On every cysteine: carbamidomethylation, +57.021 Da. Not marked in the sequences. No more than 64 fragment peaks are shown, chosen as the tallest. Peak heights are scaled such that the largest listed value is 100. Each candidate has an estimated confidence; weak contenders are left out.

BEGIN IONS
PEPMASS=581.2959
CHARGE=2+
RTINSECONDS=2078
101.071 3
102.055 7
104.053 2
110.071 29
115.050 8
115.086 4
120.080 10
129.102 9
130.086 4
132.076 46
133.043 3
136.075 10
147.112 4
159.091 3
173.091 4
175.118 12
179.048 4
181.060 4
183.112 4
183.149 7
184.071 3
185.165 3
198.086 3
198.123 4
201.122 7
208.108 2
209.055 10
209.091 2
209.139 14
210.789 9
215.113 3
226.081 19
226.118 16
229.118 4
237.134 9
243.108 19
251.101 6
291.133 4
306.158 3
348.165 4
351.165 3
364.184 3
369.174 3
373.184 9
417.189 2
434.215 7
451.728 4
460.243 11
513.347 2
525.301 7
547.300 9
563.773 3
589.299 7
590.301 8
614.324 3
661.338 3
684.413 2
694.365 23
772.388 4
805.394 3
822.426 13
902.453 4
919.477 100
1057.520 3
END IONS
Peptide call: NQPQFIQMR
Estimated probability: 99%
Mods: none; Molecular formula: C50H80N16O14S; Calculated mass: 1160.5761 Da; Precursor error: +1.0 ppm; Backbone bonds with an ion: 7 of 8; Precursor neutral mass: 1160.577 Da; Order taken from the database: N1-Q2
Explained peaks:
175.118,y1+
306.158,y2+
434.215,y3+
547.300,y4+
694.365,y5+
822.426,y6+
919.477,y7+
460.243,y7++
243.108,b2+
417.189,y3-NH3+
805.394,y6-NH3+
902.453,y7-NH3+
451.728,y7-NH3++
226.081,b2-NH3+
215.113,a2+
198.123,int. QP-CO
226.118,int. QP
373.184,int. PQF
614.324,int. PQFIQ
101.071,imm Q
104.053,imm M
120.080,imm F

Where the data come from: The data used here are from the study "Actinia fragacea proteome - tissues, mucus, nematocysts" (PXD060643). The sample was obtained from Actinia fragacea. Sample conditions: extract: SDT buffer protein extract, trypsin digest. Peptides were produced with trypsin as the protease. The mass spectrometer used for acquisition was Q Exactive HF.